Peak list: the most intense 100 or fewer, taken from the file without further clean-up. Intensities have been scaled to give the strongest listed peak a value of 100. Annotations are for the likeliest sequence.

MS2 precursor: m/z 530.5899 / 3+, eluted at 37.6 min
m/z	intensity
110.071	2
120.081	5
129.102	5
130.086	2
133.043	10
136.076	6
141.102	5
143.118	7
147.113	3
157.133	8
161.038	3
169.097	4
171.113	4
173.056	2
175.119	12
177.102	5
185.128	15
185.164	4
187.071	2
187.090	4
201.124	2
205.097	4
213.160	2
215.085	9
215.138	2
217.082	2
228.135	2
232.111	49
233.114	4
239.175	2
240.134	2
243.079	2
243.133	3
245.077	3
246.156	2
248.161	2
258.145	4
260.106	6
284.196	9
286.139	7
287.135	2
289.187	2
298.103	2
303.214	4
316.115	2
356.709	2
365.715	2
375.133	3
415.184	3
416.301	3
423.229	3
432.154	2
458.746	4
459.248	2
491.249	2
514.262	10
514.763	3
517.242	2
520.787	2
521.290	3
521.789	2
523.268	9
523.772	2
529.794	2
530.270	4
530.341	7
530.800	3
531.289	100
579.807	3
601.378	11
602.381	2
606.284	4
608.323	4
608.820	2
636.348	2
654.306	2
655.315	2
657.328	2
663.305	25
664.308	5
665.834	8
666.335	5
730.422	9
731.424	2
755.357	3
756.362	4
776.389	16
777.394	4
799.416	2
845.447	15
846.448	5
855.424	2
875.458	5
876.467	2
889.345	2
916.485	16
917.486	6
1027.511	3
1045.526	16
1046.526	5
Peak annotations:
175.119: y1
303.214: y2
416.301: y3
601.378: y5
730.422: y6
365.715: y6++
845.447: y7
423.229: y7++
916.485: y8
458.746: y8++
1045.526: y9
523.268: y9++
579.807: y10++
608.323: y11++
665.834: y12++
260.106: b2
375.133: b3
432.154: b4
356.709: y6-H2O++
1027.511: y9-H2O
514.262: y9-H2O++
133.043: a1
232.111: a2
143.118: int(GI-CO)
171.113: int(GI)
173.056: int(DG)
187.071: int(AD)
215.138: int(IE-CO)
217.082: int(DE-CO)
228.135: int(NI)
243.133: int(IE)
245.077: int(DE)
286.139: int(DGI)
298.103: int(EAD-H2O)
316.115: int(EAD)
415.184: int(DGIE)
233.114: a2 M+1
459.248: y8++ M+1
514.763: y9-H2O++ M+1
523.772: y9++ M+1
602.381: y5 M+1
608.820: y11++ M+1
666.335: y12++ M+1
731.424: y6 M+1
846.448: y7 M+1
917.486: y8 M+1
1046.526: y9 M+1
Proposed peptide: C[Carbamidomethyl]VDGIEADEANIKR
Estimated probability: 0.99
Runners-up: none in contention
Modified residues: carbamidomethylation on C1
Calculated mass: 1588.7515 Da
Mass error: -2.3 ppm
Intensity explained: 47%
From protein: Fumarate hydratase class II (fumC, A0ABX6ELF4)
Location: 388-401
Precursor neutral mass: 1588.748 Da
Order taken from the database: C1-V2, A10-N11

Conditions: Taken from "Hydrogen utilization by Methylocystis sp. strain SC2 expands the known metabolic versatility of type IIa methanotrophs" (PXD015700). Sample from Methylocystis hydrogenophila. Experimental condition: strain: SC2; material: cells. Enzyme: trypsin. Instrument for these spectra: Q Exactive.